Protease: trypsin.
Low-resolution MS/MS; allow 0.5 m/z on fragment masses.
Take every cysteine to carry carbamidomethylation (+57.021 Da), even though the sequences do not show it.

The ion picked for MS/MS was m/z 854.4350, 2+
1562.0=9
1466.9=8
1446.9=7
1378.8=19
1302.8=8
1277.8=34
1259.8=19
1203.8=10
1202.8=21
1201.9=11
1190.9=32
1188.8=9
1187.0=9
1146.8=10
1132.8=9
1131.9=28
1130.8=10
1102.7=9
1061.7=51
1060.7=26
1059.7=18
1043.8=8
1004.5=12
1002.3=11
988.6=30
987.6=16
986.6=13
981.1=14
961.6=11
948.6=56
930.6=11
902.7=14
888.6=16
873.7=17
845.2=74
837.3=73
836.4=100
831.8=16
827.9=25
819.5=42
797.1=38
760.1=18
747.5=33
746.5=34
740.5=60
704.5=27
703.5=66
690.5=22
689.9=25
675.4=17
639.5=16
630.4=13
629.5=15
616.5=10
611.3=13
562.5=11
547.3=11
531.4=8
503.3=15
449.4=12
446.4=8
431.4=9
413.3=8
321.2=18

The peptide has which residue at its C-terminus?
Lysine (K).

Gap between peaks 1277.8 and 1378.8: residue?
That is a gap of 101.0, so it matches threonine (T) (residue mass 101.0).

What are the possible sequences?
DLTTSEIEEQIKSSK
Confidence in the match: 0.99

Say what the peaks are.
321.2 y3+, 449.4 y4+, 562.5 y5+, 690.5 y6+, 819.5 y7+, 948.6 y8+, 1061.7 y9+, 531.4 y9++, 1190.9 y10+, 1277.8 y11+, 639.5 y11++, 1378.8 y12+, 689.9 y12++, 740.5 y13++, 797.1 y14++, 1146.8 b10+, 1562.0 b14+, 930.6 y8-H2O+, 1043.8 y9-H2O+, 413.3 b4-H2O+, 629.5 b6-H2O+, 1446.9 a13+, 431.4 b4+ or y4-H2O+, 1259.8 b11+ or y11-H2O+, 845.2 precursor-H2O++

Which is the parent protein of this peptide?
Large ribosomal subunit protein uL29 (rpmC, P66172), residues 8 to 22.

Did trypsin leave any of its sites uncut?
Uncut after K12; total 1.